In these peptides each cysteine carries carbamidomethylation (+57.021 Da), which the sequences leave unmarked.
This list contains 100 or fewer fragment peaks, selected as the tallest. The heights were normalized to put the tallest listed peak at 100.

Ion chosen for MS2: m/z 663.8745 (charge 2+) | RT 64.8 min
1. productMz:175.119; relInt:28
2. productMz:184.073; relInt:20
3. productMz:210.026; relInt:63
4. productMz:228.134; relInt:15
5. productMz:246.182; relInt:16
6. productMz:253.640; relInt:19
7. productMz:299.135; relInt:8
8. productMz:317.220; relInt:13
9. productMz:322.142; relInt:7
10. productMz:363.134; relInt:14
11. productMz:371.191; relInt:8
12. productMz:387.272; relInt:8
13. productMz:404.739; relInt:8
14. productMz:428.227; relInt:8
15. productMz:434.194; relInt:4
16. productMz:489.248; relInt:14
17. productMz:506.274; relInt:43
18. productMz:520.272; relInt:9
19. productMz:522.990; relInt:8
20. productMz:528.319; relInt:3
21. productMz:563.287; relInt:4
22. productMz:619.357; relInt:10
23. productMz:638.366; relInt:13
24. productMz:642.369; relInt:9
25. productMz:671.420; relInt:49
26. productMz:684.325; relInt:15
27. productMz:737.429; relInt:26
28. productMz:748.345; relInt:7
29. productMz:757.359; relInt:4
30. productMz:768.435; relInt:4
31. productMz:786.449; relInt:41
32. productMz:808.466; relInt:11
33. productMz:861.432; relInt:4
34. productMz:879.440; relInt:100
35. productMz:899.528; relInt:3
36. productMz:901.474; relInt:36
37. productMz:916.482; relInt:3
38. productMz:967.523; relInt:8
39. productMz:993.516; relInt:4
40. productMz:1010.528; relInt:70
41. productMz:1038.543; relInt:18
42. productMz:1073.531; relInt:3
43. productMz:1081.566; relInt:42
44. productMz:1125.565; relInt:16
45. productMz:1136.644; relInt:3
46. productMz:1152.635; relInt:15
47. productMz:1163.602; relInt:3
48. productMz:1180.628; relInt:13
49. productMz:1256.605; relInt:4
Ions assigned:
246.182 → y2 +VK
317.220 → y3 +A
899.528 → y9
528.319 → y10++ +R
428.227 → b3 +(carb)-LDR
638.366 → b5 +PI
737.429 → b6 +V
808.466 → b7 +A
404.739 → b7++
1010.528 → b9 +SD
1081.566 → b10 +A
1180.628 → b11 +V
1152.635 → y11-H2O
993.516 → b9-NH3
1163.602 → b11-NH3
Putative IDs:
* (carb)-LDRPIVASDAVK (0.60)
Measured neutral mass: 1325.734 Da

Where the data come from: The sample was taken from Salmo salar. Sample conditions: material: blood plasma. The digesting enzyme was trypsin. MS used: Q Exactive.